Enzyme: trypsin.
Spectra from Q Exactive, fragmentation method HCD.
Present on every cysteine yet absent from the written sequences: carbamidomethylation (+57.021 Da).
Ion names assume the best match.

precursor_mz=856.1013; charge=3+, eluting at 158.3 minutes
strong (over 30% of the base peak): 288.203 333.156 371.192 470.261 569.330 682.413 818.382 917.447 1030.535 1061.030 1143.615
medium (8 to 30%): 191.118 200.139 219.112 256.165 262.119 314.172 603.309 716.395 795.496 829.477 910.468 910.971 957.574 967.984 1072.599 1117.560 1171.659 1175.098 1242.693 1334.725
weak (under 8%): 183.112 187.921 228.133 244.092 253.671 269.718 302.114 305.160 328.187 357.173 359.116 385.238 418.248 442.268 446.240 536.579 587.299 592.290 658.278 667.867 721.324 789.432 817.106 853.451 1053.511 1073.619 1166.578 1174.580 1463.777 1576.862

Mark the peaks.
288.20 (y2), 603.31 (y5), 716.40 (y6), 829.48 (y7), 957.57 (y8), 1072.60 (y9), 1171.66 (y10), 1334.73 (y11), 667.87 (y11(2+)), 1463.78 (y12), 1576.86 (y13), 853.45 (y14(2+)), 910.47 (y15(2+)), 967.98 (y16(2+)), 1061.03 (y17(2+)), 1117.56 (y18(2+)), 1174.58 (y19(2+)), 219.11 (b2), 333.16 (b3), 446.24 (b4), 917.45 (b15-17(2+)), 191.12 (a2), 305.16 (a3), 314.17 (int LAE), 910.97 (y15(2+) 13C)

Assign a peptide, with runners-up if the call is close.
AFNLWDNELEYVDKLLAEDLR (0.99)